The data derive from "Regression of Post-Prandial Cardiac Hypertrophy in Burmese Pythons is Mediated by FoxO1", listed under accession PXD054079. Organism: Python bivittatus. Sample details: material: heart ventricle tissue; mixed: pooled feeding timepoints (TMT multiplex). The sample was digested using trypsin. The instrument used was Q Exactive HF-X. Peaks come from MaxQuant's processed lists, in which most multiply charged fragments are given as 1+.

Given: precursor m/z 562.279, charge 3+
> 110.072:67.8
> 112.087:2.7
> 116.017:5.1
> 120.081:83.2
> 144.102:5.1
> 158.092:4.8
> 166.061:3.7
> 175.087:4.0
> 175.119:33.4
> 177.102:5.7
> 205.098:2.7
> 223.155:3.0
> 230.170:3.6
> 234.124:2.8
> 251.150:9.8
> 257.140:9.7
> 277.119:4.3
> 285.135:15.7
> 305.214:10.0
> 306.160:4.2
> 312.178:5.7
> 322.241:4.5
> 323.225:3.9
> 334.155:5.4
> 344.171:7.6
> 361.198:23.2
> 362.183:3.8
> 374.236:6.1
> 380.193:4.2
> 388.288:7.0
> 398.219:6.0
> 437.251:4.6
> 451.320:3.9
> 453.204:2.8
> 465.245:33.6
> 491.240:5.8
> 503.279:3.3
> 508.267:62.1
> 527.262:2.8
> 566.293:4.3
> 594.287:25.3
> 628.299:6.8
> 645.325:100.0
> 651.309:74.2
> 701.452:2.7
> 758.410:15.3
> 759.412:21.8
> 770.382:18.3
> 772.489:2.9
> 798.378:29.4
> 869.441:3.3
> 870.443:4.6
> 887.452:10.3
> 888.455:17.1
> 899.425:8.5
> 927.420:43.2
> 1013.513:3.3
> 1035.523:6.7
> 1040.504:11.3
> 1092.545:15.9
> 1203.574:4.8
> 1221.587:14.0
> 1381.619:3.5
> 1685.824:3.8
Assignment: (tmtpro)-C(cam)EGFELHFWR (prob. 99%)
Molecular formula: C72[13C]7H110N18[15N]2O19S
Calculated mass: 1683.8152 Da
Explained intensity: 82%
Protein's organism: Python bivittatus
Precursor neutral mass: 1683.815 Da
Peak identities:
110.07 immonium H
112.09 immonium R-NH3
120.08 immonium F
158.09 y1-NH3
175.12 y1
177.10 int(GF-CO)
205.10 int(GF)
223.16 int(LH-CO)
251.15 int(LH)
257.14 int(HF-CO)
277.12 int(FE)
285.14 int(HF)
305.21 intact tag
306.16 int(FW-CO)
334.16 int(FW)
344.17 y2-NH3
361.20 y2
362.18 int(ELH-H2O)
380.19 int(ELH)
398.22 int(LHF)
437.25 a1
465.25 b1
491.24 y3-NH3
508.27 y3
527.26 int(FELH)
566.29 a2
594.29 b2
628.30 y4-NH3
645.33 y4
651.31 b3
758.41 y5
770.38 a4
798.38 b4
869.44 y6-H2O
887.45 y6
899.43 a5
927.42 b5
1040.50 b6